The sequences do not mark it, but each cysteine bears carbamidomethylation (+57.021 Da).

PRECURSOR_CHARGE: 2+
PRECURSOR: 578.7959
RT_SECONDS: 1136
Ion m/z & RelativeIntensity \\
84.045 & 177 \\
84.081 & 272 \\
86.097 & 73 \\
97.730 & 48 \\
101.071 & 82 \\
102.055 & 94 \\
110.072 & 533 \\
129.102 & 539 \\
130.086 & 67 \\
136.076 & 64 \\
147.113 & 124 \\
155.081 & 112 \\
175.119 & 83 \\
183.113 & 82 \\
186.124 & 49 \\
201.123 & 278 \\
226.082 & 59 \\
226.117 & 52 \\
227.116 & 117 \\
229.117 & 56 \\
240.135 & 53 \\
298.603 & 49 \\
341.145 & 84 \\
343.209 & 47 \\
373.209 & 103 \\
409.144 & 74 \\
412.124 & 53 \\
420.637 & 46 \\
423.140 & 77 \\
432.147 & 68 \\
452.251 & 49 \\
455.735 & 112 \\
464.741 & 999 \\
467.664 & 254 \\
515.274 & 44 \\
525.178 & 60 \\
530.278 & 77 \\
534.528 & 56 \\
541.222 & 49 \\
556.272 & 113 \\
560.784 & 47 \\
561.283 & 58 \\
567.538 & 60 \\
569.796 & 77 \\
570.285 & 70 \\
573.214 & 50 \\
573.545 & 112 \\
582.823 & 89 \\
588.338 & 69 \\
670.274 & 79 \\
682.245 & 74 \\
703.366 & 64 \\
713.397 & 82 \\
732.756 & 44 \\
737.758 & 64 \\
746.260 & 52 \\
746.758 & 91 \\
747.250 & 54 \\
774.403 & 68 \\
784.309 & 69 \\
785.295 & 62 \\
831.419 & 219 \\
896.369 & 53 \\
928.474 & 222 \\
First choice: EVPGADSKPEK
Conf.: 0.99
Chemical formula: C49H81N13O19 | Bond coverage: 7 of 10 | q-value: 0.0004 | Protein: Adhesion G protein-coupled receptor B1 (Adgrb1, Q3UHD1) | Location: 1510-1520 | Stretches of unproven order: E1-V2, S7-K8, P9-E10
Ion assignments: 84.045 immonium E-H2O; 84.081 immonium K-NH3; 102.055 a1; 129.102 y1-H2O; 130.086 y1-NH3; 147.113 y1; 201.123 a2; 226.117 internal PGA; 229.117 b2; 341.145 internal PGAD; 373.209 y3; 455.735 y9-H2O^2; 464.741 y9^2; 556.272 internal PGADSK; 569.796 prec-H2O^2; 570.285 prec-NH3^2; 588.338 y5; 703.366 y6; 774.403 y7; 831.419 y8; 928.474 y9

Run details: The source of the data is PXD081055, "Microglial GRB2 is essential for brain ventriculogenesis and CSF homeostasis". The analysed material came from Mus musculus. The sample: material: whole brain; genotype: microglia-specific Grb2 knockout (Cx3cr1-Cre Grb2 fl/fl); health: hydrocephalus. Enzymatic digestion was performed using trypsin. Fragmentation: HCD; instrument: Q Exactive Plus.